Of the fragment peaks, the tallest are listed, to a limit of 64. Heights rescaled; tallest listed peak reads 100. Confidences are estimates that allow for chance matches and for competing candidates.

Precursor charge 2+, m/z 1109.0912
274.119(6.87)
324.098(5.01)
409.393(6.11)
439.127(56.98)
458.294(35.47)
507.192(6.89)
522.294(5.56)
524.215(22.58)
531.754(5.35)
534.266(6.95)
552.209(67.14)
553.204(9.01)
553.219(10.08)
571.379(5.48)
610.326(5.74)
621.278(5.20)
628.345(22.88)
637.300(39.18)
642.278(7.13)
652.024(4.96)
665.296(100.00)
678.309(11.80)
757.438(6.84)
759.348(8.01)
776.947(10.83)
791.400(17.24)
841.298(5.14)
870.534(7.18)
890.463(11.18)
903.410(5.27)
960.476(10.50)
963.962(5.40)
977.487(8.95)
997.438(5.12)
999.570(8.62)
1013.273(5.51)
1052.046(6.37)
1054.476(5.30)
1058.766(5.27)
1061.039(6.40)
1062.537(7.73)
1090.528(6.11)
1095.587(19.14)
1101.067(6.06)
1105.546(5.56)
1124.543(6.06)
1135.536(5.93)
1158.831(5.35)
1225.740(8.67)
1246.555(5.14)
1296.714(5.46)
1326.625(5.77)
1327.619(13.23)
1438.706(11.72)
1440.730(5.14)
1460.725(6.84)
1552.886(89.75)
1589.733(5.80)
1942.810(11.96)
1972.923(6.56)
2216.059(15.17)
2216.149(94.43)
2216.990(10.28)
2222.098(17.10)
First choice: C[Carbamidomethyl]YDIIPETLLELGEIPTLK
P(correct): 0.99
Molecular formula: C101H165N21O32S
Mass error: +1.3 ppm
Intensity explained: 49%
Bonds covered: 10 of 18
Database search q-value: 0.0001
Observed mass: 2216.168 Da
Peaks accounted for: 324.098 is b2 | 439.127 is b3 | 458.294 is y4 | 524.215 is a4 | 552.209 is b4 | 571.379 is y5 | 637.300 is a5 | 665.296 is b5 | 757.438 is y7 | 776.947 is y14^2+ | 870.534 is y8 | 999.570 is y9 | 1225.740 is y11 | 1460.725 is b12 | 1552.886 is y14

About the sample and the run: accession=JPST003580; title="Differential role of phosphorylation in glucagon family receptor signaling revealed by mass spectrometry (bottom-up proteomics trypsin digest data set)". Material from Homo sapiens was analysed. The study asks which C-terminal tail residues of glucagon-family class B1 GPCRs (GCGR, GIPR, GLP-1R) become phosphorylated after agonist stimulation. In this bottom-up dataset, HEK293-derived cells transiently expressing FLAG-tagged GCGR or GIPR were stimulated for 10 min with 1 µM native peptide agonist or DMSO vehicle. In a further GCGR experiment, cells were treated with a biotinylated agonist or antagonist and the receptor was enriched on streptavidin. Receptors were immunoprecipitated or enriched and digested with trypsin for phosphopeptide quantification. The sample: strain: FreeStyle 293-F; material: cells; treatment: vehicle (DMSO); time: 10 min. Digestion: trypsin.